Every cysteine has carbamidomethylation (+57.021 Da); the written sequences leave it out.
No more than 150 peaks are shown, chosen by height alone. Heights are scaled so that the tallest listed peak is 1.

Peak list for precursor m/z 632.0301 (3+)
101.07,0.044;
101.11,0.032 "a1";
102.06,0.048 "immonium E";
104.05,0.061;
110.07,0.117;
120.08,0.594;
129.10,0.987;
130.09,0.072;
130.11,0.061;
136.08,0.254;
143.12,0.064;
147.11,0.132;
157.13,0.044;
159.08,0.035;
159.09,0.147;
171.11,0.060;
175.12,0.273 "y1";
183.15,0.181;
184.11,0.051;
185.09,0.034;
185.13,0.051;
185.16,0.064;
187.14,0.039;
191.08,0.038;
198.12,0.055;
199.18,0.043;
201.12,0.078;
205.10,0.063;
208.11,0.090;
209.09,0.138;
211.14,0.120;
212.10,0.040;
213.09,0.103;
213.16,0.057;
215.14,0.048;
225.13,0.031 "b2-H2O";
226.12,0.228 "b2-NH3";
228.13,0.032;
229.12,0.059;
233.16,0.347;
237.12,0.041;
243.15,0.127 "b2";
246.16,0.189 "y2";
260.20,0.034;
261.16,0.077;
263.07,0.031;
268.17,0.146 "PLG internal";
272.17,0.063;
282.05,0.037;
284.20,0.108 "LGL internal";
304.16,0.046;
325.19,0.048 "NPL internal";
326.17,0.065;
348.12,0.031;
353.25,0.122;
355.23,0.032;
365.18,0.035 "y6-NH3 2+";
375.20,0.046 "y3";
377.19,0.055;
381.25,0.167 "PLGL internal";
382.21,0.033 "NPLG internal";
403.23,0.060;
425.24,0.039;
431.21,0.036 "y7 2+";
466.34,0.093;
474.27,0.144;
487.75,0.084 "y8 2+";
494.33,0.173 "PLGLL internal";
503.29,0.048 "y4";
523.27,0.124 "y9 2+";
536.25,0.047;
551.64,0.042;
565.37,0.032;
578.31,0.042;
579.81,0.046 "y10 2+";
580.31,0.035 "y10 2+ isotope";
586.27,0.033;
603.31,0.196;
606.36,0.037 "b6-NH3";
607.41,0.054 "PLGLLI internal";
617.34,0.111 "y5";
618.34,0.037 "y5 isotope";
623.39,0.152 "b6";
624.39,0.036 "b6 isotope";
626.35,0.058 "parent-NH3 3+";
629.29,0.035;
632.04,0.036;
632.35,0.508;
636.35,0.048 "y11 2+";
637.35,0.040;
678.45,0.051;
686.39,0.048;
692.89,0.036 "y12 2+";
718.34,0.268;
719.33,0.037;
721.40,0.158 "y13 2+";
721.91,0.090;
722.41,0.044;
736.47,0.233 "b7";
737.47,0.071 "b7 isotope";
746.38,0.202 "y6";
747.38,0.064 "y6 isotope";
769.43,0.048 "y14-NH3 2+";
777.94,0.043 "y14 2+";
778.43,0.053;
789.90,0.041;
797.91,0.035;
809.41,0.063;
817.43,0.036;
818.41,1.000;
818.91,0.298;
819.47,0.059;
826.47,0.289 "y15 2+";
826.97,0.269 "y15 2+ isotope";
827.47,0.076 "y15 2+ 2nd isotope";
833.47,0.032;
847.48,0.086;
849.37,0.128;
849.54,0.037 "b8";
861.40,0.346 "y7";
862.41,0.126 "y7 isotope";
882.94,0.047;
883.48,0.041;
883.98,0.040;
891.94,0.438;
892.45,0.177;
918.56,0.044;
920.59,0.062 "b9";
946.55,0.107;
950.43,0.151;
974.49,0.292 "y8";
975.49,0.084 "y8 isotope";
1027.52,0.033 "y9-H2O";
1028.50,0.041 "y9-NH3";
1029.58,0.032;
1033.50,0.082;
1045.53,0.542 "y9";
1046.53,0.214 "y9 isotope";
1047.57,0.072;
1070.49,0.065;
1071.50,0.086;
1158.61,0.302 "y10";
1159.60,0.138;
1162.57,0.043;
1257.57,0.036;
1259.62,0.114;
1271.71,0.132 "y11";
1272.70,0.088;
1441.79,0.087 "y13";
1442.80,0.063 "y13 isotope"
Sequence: KNPLGLLIALDENKEAR
Confidence: almost certain
Mods: none | Theoretical neutral mass: 1893.0684 Da | Precursor mass error: +0.1 ppm | Intensity explained: 38% | Backbone bonds with an ion: 15 of 16 | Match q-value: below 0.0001 | Species: Mus musculus | Neutral mass: 1893.068 Da | Order not shown by the fragments: K1-N2

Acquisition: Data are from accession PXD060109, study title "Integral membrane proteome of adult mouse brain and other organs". Sampled organism(s): Mus musculus. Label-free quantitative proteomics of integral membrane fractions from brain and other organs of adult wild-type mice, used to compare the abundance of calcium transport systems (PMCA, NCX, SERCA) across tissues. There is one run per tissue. Sample conditions: genotype: wild type; material: intestine; extract: integral membrane fraction (carbonate-extracted); time: adult. Proteolytic enzyme: trypsin.